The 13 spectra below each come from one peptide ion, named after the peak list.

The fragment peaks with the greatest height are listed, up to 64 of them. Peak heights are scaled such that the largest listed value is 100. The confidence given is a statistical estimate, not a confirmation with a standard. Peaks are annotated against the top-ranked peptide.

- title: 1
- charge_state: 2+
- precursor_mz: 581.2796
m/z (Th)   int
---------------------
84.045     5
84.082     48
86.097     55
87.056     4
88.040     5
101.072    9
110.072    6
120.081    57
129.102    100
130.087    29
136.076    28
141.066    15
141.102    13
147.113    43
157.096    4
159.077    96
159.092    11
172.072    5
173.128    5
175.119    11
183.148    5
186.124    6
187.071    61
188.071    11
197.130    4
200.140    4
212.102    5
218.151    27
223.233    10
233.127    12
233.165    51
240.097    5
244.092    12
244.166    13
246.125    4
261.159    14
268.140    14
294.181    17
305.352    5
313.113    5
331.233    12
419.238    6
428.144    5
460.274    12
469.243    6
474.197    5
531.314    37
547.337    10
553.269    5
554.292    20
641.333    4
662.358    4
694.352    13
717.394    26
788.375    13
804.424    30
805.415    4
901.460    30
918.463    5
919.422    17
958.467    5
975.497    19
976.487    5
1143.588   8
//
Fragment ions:
mz,ion
147.11,y1 +K
218.15,y2 +A
331.23,y3 +I
460.27,y4 +E
531.31,y5 +A
717.39,y6 +W
804.42,y7 +S
918.46,y8 +N
975.50,y9 +G
187.07,b2 +DA
244.09,b3 +G
129.10,y1-H2O
130.09,y1-NH3
200.14,y2-H2O
958.47,y9-NH3
428.14,b5-NH3
88.04,a1
159.08,a2
172.07,internal-GN
474.20,internal-SWAE
84.05,E-H2O immonium
84.08,K-NH3 immonium
86.10,L/I immonium
87.06,N immonium
159.09,W immonium
Top candidate: DAGNSWAEIAK
Probability correct: 99%
Mods: none; Share of listed intensity explained: 58%; Taxon: Verticillium dahliae; Measured neutral mass: 1160.545 Da

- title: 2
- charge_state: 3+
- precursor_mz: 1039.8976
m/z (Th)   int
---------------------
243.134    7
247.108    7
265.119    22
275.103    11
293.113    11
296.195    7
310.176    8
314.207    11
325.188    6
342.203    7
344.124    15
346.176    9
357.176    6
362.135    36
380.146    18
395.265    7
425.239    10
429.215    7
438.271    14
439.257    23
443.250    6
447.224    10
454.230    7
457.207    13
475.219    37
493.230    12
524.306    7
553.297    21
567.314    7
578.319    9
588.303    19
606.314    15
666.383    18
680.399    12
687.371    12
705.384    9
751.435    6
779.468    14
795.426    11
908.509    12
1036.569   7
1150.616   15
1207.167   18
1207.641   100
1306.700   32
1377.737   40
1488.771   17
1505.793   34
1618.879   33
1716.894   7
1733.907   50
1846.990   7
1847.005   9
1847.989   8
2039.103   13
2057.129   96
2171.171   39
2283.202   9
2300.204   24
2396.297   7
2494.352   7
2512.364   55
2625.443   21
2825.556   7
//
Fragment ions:
mz,ion
310.18,y2 +YK
438.27,y3 +K
553.30,y4 +D
666.38,y5 +L
779.47,y6 +L
908.51,y7 +E
1036.57,y8 +Q
1150.62,y9 +N
1207.64,y10 +G
1306.70,y11 +V
1377.74,y12 +A
1505.79,y13 +Q
1618.88,y14 +I
1733.91,y15 +D
1846.99,y16 +L
2057.13,y18 +PL
2171.17,y19 +N
2300.20,y20 +E
2512.36,y22 +VL
2625.44,y23 +L
2825.56,y25 +SL
293.11,b2 +EY
380.15,b3 +S
493.23,b4 +L
606.31,b5 +L
705.38,b6 +V
1488.77,y13-NH3
1716.89,y15-NH3
2039.10,y18-H2O
2283.20,y20-NH3
2494.35,y22-H2O
275.10,b2-H2O
362.14,b3-H2O
475.22,b4-H2O
588.30,b5-H2O
687.37,b6-H2O
265.12,a2
578.32,a5
243.13,internal-LE
296.20,internal-SLL-H2O
314.21,internal-SLL
325.19,internal-NPL
342.20,internal-VLE
357.18,internal-LEN
439.26,internal-PLLD
454.23,internal-LENP
680.40,internal-PLLDIQ
1847.99,y16 isotope
Top candidate: EYSLLVLENPLLDIQAVGNQELLDKYK
Probability correct: 99%
Mods: none; Share of listed intensity explained: 87%; Measured neutral mass: 3116.671 Da

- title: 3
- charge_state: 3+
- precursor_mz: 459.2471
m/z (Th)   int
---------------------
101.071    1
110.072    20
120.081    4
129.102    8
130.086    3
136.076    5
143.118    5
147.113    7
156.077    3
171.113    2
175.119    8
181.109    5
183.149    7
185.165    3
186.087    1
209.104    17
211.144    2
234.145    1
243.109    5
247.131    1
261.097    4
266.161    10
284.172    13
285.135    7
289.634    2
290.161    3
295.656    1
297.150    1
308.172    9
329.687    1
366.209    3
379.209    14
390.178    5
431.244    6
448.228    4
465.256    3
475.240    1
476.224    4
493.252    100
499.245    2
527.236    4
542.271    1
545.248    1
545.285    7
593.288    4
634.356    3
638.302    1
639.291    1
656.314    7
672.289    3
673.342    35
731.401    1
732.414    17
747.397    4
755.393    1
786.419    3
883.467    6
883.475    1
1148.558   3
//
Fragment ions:
mz,ion
147.11,y1 +K
284.17,y2 +H
431.24,y3 +F
673.34,y5 +NQ
786.42,y6 +L
883.48,y7 +P
209.10,b2 +HA
308.17,b3 +V
379.21,b4 +A
493.25,b5 +N
247.13,b5(2+)
295.66,b6(2+) +P
129.10,y1-H2O
130.09,y1-NH3
266.16,y2-H2O
542.27,y4-NH3
656.31,y5-NH3
290.16,b3-H2O
475.24,b5-H2O
476.22,b5-NH3
181.11,a2
465.26,a5
143.12,internal-AV-CO
171.11,internal-AV
183.15,internal-PL-CO
186.09,internal-AN
211.14,internal-PL
243.11,internal-NQ
285.14,internal-FH
390.18,internal-NQF
527.24,internal-NQFH
101.07,Q immonium
110.07,H immonium
120.08,F immonium
Top candidate: HAVANPLNQFHK
Probability correct: 99%
Mods: none; Share of listed intensity explained: 78%; Measured neutral mass: 1374.719 Da

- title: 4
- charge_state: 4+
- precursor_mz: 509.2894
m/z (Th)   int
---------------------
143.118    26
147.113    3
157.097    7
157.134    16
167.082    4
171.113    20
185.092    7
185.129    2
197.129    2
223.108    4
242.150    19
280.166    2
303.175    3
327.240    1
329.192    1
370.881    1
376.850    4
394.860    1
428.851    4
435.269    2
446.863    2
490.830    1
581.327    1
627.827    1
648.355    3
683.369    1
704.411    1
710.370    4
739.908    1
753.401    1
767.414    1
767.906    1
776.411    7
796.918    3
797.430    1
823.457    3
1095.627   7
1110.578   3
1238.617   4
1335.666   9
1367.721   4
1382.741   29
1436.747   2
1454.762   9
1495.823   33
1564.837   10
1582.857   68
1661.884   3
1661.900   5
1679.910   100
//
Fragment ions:
mz,ion
147.11,y1 +K
435.27,y7(2+)
1095.63,y9 +PE
648.36,y11(2+) +AE
1382.74,y12 +S
1495.82,y13 +I
1582.86,y14 +S
1679.91,y15 +P
171.11,b2 +AV
242.15,b3 +A
327.24,y3-H2O
739.91,y13-NH3(2+)
1564.84,y14-H2O
1661.90,y15-H2O
143.12,a2
157.10,internal-PS-CO
157.13,internal-AI-CO
167.08,internal-PS-H2O
185.09,internal-PS
185.13,internal-AI
Top candidate: AVAIPSISAEPERRPDVVK
Probability correct: 99%
Mods: none; Share of listed intensity explained: 81%; Taxon: Verticillium dahliae; Measured neutral mass: 2033.128 Da

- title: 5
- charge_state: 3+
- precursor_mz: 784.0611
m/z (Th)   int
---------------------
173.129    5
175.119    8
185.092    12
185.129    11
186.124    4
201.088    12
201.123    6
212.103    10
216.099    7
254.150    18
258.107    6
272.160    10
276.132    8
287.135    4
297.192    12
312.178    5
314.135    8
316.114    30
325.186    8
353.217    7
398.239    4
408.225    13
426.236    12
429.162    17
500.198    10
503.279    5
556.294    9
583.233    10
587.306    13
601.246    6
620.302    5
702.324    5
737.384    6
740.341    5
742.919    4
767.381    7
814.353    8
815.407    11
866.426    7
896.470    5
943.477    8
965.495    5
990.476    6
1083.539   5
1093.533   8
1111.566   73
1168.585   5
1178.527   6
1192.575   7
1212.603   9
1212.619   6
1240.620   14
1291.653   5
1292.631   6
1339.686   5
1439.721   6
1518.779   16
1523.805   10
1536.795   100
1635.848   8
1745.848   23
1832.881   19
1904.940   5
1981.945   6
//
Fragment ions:
mz,ion
503.28,y5
737.38,y7 +YA
866.43,y8 +E
965.50,y9 +V
1240.62,y11 +FQ
1339.69,y12 +V
767.38,y14(2+) +GH
1745.85,y16 +PD
1832.88,y17 +S
990.48,y18(2+) +F
1083.54,y20(2+) +SV
185.13,b2 +AL
272.16,b3 +S
254.15,b3-H2O
353.22,b4-H2O
258.11,internal-AGE
Top candidate: ALSVFSPDGHVFQVEYAGEAVK
Probability correct: 99%
Mods: none; Share of listed intensity explained: 21%; Taxon: Verticillium dahliae; Measured neutral mass: 2349.161 Da

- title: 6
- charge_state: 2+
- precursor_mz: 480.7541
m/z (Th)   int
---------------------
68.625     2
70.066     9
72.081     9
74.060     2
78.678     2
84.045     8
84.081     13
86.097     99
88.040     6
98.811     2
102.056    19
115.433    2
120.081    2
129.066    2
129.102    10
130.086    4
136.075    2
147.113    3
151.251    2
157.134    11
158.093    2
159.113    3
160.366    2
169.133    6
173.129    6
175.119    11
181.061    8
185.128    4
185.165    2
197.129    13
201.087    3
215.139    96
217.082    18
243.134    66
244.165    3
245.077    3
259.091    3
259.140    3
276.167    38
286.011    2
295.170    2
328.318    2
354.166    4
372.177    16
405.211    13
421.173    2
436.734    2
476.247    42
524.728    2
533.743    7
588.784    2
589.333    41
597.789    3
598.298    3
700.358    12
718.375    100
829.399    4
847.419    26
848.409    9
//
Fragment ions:
mz,ion
175.12,y1 +R
276.17,y2 +T
405.21,y3 +E
476.25,y4 +A
589.33,y5 +L
295.17,y5(2+)
718.38,y6 +E
847.42,y7 +E
243.13,b2 +LE
372.18,b3 +E
158.09,y1-NH3
259.14,y2-NH3
700.36,y6-H2O
829.40,y7-H2O
354.17,b3-H2O
215.14,a2
157.13,internal-LA-CO
185.13,internal-LA
201.09,internal-AE
259.09,internal-EE
74.06,T immonium
84.05,E-H2O immonium
86.10,L/I immonium
102.06,E immonium
Top candidate: LEELAETR
Probability correct: 99%
Mods: none; Share of listed intensity explained: 79%; Taxon: Verticillium dahliae; Measured neutral mass: 959.494 Da

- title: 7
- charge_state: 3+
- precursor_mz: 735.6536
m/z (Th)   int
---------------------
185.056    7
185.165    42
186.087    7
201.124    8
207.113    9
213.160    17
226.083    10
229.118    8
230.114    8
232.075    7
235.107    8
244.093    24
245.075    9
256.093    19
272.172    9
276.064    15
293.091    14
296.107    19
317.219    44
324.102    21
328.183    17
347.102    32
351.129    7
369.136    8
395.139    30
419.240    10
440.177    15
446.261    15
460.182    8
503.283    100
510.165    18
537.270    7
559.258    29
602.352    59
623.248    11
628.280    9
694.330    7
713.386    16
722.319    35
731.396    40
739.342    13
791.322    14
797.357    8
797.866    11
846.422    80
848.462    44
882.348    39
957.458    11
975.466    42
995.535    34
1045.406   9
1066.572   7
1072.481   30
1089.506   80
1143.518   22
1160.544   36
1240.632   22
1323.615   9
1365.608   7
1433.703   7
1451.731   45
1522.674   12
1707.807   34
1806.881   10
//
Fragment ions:
mz,ion
317.22,y3 +GLK
446.26,y4 +E
503.28,y5 +G
602.35,y6 +V
731.40,y7 +E
846.42,y8 +D
975.47,y9 +E
1089.51,y10 +N
1160.54,y11 +A
1323.62,y12 +Y
213.16,b2 +LV
328.18,b3 +D
559.26,b5 +C(cam)A
722.32,b6 +Y
882.35,b7 +C(cam)
1045.41,b8 +Y
713.39,y7-H2O
957.46,y9-H2O
1072.48,y10-NH3
1143.52,y11-NH3
185.17,a2
186.09,internal-AN
201.12,internal-EV-CO
207.11,internal-AY-CO
226.08,internal-NE-H2O
229.12,internal-EV
232.08,internal-C(cam)A
235.11,internal-AY
244.09,internal-NE
245.08,internal-ED
276.06,internal-DC(cam)
296.11,internal-YC(cam)-CO
324.10,internal-YC(cam)
347.10,internal-DC(cam)A
395.14,internal-C(cam)AY
510.17,internal-DC(cam)AY
Top candidate: LVDC(cam)AYC(cam)YANEDEVGEGLK
Probability correct: 99%
Mods: carbamidomethylation on C4 and carbamidomethylation on C7; Share of listed intensity explained: 71%; Taxon: Verticillium dahliae; Measured neutral mass: 2203.939 Da

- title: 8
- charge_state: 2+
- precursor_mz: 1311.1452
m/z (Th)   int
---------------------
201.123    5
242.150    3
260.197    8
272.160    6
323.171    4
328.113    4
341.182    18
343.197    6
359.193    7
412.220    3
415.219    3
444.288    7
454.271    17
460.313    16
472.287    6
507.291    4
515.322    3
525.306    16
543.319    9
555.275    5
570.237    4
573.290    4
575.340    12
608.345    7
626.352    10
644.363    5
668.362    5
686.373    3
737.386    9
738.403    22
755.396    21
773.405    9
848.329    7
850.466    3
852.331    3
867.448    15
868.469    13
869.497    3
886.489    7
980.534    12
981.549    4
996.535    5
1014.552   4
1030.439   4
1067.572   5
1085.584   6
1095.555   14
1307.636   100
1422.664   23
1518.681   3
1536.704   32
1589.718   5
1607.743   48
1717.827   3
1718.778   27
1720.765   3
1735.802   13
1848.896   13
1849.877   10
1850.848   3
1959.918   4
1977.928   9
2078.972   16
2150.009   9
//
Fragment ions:
mz,ion
260.20,y2 +IK
460.31,y4 +SI
575.34,y5 +D
738.40,y6 +Y
867.45,y7 +E
980.53,y8 +I
1095.56,y9 +D
1307.64,y11 +PD
1422.66,y12 +D
1536.70,y13 +N
1607.74,y14 +A
1735.80,y15 +Q
1848.90,y16 +L
1977.93,y17 +E
2078.97,y18 +T
2150.01,y19 +A
201.12,b2 +SL
359.19,b4 +TG
543.32,b6 +LA
644.36,b7 +T
773.41,b8 +E
886.49,b9 +L
1014.55,b10 +Q
1085.58,b11 +A
1718.78,y15-NH3
1959.92,y17-H2O
341.18,b4-H2O
454.27,b5-H2O
525.31,b6-H2O
626.35,b7-H2O
755.40,b8-H2O
996.54,b10-H2O
1067.57,b11-H2O
515.32,a6
242.15,internal-LQ
272.16,internal-LTG
328.11,internal-DPD
343.20,internal-TGLA
415.22,internal-LATE
570.24,internal-PDDIE
Top candidate: SLTGLATELQANDPDDIEYDSIIK
Probability correct: 99%
Mods: none; Share of listed intensity explained: 82%; Measured neutral mass: 2620.276 Da

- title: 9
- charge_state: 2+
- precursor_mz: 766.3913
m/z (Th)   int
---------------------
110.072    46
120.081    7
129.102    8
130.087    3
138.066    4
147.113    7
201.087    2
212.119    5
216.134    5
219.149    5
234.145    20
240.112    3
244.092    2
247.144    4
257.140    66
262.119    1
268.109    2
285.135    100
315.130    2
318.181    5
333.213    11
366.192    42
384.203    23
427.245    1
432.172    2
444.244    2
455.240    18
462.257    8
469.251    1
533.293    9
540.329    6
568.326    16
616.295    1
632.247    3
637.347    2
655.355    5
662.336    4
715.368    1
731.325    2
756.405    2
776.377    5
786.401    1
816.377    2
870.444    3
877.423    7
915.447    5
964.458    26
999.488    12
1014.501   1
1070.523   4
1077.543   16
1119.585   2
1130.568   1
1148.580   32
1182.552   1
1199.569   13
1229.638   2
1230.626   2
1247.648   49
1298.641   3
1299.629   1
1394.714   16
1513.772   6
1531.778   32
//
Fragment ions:
mz,ion
147.11,y1 +K
234.15,y2 +S
333.21,y3 +V
462.26,y4 +E
533.29,y5 +A
662.34,y6 +E
776.38,y7 +N
877.42,y8 +T
964.46,y9 +S
1077.54,y10 +L
1148.58,y11 +A
1247.65,y12 +V
1394.71,y13 +F
285.14,b2 +HF
384.20,b3 +V
455.24,b4 +A
568.33,b5 +L
655.36,b6 +S
756.41,b7 +T
870.44,b8 +N
999.49,b9 +E
1070.52,b10 +A
1199.57,b11 +E
1298.64,b12 +V
129.10,y1-H2O
130.09,y1-NH3
216.13,y2-H2O
444.24,y4-H2O
1130.57,y11-H2O
1229.64,y12-H2O
1230.63,y12-NH3
366.19,b3-H2O
637.35,b6-H2O
1182.55,b11-NH3
257.14,a2
427.25,a4
540.33,a5
1531.78,precursor
201.09,internal-EA
219.15,internal-FV-CO
244.09,internal-NE
247.14,internal-FV
315.13,internal-NEA
318.18,internal-FVA
432.17,internal-STNE
110.07,H immonium
120.08,F immonium
Top candidate: HFVALSTNEAEVSK
Probability correct: 99%
Mods: none; Share of listed intensity explained: 94%; Measured neutral mass: 1530.768 Da

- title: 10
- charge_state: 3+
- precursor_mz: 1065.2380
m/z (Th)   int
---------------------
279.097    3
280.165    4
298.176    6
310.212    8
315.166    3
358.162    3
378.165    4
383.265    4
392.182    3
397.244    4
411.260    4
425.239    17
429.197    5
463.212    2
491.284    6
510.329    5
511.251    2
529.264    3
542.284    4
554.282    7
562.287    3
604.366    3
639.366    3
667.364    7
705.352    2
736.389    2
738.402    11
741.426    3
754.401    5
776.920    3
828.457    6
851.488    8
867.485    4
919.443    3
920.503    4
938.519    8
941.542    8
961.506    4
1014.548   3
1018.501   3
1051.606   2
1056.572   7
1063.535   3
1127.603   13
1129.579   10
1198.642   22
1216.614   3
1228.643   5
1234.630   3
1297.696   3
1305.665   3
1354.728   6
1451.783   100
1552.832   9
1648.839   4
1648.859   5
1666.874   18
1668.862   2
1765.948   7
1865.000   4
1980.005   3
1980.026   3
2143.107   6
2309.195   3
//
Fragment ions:
mz,ion
491.28,y5
604.37,y6 +I
741.43,y7 +H
828.46,y8 +S
941.54,y9 +L
1056.57,y10 +D
1127.60,y11 +A
1198.64,y12 +A
1354.73,y14 +GV
1451.78,y15 +P
1552.83,y16 +T
776.92,y16(2+)
1666.87,y17 +N
1765.95,y18 +V
1865.00,y19 +V
1980.03,y20 +D
2143.11,y21 +Y
298.18,b3 +LSP
411.26,b4 +L
510.33,b5 +V
754.40,b7 +DE
867.49,b8 +L
938.52,b9 +A
1051.61,b10 +L
1648.86,y17-H2O
1063.54,y21-NH3(2+)
2309.20,y23-H2O
280.17,b3-H2O
736.39,b7-H2O
920.50,b9-H2O
383.27,a4
279.10,internal-YD
310.21,internal-PLV
315.17,internal-VNT
358.16,internal-DEL
378.17,internal-YDV
392.18,internal-LYD
397.24,internal-SPLV
425.24,internal-PLVD
429.20,internal-DELA
511.25,internal-PGVAAD
554.28,internal-PLVDE
667.36,internal-PLVDEL
Top candidate: LSPLVDELALYDVVNTPGVAADLSHISSVAK
Probability correct: 99%
Mods: none; Share of listed intensity explained: 81%; Measured neutral mass: 3192.692 Da

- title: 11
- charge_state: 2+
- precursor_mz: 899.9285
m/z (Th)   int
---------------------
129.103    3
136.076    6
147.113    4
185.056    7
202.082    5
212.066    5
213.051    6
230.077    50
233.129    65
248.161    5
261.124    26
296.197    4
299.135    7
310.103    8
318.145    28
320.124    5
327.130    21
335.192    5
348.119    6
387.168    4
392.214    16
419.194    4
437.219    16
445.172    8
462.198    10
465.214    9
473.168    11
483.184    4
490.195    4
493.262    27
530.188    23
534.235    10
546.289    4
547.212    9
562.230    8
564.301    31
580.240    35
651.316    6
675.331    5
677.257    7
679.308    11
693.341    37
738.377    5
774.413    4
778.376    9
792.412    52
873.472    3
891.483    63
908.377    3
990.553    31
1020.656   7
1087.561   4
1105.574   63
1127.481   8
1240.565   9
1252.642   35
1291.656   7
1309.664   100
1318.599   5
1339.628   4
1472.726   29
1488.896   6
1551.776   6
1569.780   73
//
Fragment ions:
mz,ion
147.11,y1 +K
248.16,y2 +T
335.19,y3 +S
392.21,y4 +G
493.26,y5 +T
564.30,y6 +A
693.34,y7 +E
792.41,y8 +V
891.48,y9 +V
990.55,y10 +V
1105.57,y11 +D
1252.64,y12 +F
1309.66,y13 +G
1472.73,y14 +Y
1569.78,y15 +P
230.08,b2 +DN
327.13,b3 +P
490.20,b4 +Y
547.21,b5 +G
908.38,b8 +FDV
129.10,y1-H2O
546.29,y6-H2O
675.33,y7-H2O
873.47,y9-H2O
1087.56,y11-H2O
1291.66,y13-H2O
1551.78,y15-H2O
212.07,b2-H2O
213.05,b2-NH3
310.10,b3-NH3
473.17,b4-NH3
530.19,b5-NH3
677.26,b6-NH3
202.08,a2
299.14,a3
462.20,a4
233.13,internal-PY-CO
261.12,internal-PY
318.15,internal-PYG
320.12,internal-GFD
419.19,internal-GFDV
465.21,internal-PYGF
483.18,internal-YGFD
580.24,internal-PYGFD
679.31,internal-PYGFDV
136.08,Y immonium
Top candidate: DNPYGFDVVVEATGSTK
Probability correct: 99%
Mods: none; Share of listed intensity explained: 88%; Taxon: Verticillium dahliae; Measured neutral mass: 1797.842 Da

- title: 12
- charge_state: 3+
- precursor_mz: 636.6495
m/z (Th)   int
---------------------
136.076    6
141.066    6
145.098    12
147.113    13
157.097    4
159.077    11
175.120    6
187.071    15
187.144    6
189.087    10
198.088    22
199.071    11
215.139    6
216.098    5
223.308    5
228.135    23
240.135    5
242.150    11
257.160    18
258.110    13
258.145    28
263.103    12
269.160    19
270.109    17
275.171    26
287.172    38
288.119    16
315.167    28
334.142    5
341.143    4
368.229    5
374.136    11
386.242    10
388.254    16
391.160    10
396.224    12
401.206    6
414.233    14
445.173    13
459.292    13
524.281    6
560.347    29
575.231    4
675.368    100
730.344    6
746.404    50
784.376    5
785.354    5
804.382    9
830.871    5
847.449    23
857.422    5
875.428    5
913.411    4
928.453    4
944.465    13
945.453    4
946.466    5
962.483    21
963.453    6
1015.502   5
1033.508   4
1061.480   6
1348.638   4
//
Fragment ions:
mz,ion
147.11,y1 +K
275.17,y2 +Q
388.25,y3 +I
459.29,y4 +A
560.35,y5 +T
675.37,y6 +D
746.40,y7 +A
847.45,y8 +T
962.48,y9 +D
1033.51,y10 +A
159.08,b2 +GT
216.10,b3 +G
315.17,b4 +V
414.23,b5 +V
804.38,b8 +QFD
875.43,b9 +A
946.47,b10 +A
1061.48,b11 +D
257.16,y2-H2O
258.15,y2-NH3
944.47,y9-H2O
945.45,y9-NH3
1015.50,y10-H2O
1348.64,y13-H2O
141.07,b2-H2O
198.09,b3-H2O
396.22,b5-H2O
524.28,b6-H2O
857.42,b9-H2O
928.45,b10-H2O
287.17,a4
386.24,a5
157.10,internal-GV
187.07,internal-DA
228.14,internal-VQ
242.15,internal-IQ
258.11,internal-DAA
263.10,internal-FD
270.11,internal-ADT-H2O
288.12,internal-ADT
334.14,internal-FDA
391.16,internal-QFD
401.21,internal-DTAI
Top candidate: GTGVVQFDAADTADTAIQK
Probability correct: 99%
Mods: none; Share of listed intensity explained: 82%; Measured neutral mass: 1906.927 Da

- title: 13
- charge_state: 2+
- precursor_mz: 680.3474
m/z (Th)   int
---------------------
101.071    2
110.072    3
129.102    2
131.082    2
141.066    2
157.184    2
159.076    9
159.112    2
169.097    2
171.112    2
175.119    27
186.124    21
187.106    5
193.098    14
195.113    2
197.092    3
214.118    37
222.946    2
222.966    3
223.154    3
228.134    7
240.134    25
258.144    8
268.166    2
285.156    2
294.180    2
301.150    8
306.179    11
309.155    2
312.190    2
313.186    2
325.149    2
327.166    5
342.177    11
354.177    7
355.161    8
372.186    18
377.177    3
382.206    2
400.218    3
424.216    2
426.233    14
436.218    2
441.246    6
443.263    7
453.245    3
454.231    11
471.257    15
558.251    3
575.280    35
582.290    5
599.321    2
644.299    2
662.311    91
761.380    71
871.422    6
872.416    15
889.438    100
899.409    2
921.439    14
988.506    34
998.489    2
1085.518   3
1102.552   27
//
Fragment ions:
mz,ion
175.12,y1 +R
377.18,y3 +SD
575.28,y5 +PT
662.31,y6 +S
761.38,y7 +V
889.44,y8 +Q
988.51,y9 +V
1102.55,y10 +N
159.08,b2 +AS
258.14,b3 +V
372.19,b4 +N
471.26,b5 +V
599.32,b6 +Q
558.25,y5-NH3
644.30,y6-H2O
871.42,y8-H2O
872.42,y8-NH3
436.22,y8-H2O(2+)
1085.52,y10-NH3
141.07,b2-H2O
240.13,b3-H2O
354.18,b4-H2O
355.16,b4-NH3
453.25,b5-H2O
454.23,b5-NH3
582.29,b6-NH3
131.08,a2
443.26,a5
159.11,internal-SV-CO
169.10,internal-SV-H2O
186.12,internal-VN-CO
187.11,internal-SV
214.12,internal-VN
228.13,internal-VQ
301.15,internal-SVN
313.19,internal-VNV
342.18,internal-NVQ
400.22,internal-SVNV
441.25,internal-VNVQ
101.07,Q immonium
Top candidate: ASVNVQVSPTSDR
Probability correct: 99%
Mods: none; Share of listed intensity explained: 87%; Measured neutral mass: 1358.680 Da

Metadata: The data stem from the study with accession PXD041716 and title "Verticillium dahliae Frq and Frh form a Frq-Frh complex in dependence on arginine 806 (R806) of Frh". The material is from Verticillium dahliae JR2. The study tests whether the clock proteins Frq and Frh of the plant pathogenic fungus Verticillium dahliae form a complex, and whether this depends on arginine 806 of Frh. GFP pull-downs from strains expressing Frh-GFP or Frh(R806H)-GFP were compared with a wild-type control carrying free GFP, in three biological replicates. Mycelia grown 2 days in simulated xylem medium in light; GFP-trap pull-down; chloroform-methanol extraction; trypsin digestion with RapiGest; StageTip cleanup; LC-MS/MS on Q Exactive HF (HCD); MaxQuant/Perseus label-free analysis. Digestion protease: trypsin. Run on Q Exactive HF. Where isotope peaks gave a fragment's charge, it was converted to its singly charged m/z.